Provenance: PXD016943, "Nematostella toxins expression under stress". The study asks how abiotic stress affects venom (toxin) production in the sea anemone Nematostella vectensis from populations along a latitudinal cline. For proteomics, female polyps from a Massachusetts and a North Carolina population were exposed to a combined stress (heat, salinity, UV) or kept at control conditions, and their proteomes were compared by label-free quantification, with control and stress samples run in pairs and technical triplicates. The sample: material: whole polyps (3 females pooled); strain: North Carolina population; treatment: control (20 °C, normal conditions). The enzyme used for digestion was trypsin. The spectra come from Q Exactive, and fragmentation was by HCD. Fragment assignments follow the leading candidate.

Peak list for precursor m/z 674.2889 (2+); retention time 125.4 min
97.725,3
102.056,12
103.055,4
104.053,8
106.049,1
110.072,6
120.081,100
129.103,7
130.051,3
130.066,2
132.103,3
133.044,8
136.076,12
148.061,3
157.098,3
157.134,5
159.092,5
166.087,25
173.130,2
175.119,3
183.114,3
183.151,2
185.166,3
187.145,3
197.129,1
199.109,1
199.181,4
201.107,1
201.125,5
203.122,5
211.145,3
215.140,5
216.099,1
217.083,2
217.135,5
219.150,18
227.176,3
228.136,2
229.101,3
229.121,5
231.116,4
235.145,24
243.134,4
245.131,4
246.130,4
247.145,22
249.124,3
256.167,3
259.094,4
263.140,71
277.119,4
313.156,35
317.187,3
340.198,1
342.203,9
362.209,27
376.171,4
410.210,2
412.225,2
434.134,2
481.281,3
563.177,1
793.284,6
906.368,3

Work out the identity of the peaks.
Imm-F = 120.08 | y2+ = 313.16 | y1+ = 166.09 | Imm-E = 102.06 | Imm-C(cam) = 133.04 | Imm-M = 104.05 | b7+ = 793.28 | a2+ = 203.12 | b2+ = 231.12 | b8+ = 906.37 | int(C(+57.02)SGE) = 434.13

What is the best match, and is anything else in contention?
MVC(+57.02)SGEEIEFF
Match confidence: 0.99